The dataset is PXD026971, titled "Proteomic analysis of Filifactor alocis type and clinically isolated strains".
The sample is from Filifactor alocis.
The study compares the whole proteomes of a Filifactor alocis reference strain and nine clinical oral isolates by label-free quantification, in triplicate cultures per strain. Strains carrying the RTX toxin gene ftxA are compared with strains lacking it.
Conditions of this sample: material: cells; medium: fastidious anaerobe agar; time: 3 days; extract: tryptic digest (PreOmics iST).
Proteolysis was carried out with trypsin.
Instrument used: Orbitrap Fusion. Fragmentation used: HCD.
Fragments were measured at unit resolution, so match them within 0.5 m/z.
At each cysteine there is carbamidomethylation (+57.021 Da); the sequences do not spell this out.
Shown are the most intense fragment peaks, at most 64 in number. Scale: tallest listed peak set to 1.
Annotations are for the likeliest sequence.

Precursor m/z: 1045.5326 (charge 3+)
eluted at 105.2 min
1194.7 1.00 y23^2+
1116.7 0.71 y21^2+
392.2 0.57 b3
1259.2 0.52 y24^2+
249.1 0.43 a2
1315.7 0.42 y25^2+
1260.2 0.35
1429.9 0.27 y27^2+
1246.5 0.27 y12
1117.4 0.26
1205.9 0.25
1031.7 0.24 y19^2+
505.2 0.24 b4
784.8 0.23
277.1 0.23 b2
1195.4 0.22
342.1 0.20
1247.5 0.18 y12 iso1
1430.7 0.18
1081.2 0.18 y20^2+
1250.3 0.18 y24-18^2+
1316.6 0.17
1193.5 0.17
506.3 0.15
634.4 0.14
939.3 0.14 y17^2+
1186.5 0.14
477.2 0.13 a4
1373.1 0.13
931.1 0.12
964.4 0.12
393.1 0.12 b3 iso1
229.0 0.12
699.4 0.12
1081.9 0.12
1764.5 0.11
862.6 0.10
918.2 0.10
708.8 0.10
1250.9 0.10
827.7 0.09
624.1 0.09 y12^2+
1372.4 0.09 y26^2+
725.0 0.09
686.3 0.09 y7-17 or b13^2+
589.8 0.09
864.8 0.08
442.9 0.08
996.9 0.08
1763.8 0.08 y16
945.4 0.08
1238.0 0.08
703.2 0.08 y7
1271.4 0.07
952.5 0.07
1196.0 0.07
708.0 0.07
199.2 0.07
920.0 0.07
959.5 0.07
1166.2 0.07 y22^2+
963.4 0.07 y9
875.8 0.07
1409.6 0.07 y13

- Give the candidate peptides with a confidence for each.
  YIDLLEGVAVNALGHCYPSVMEATIEAAK (very likely, 90%)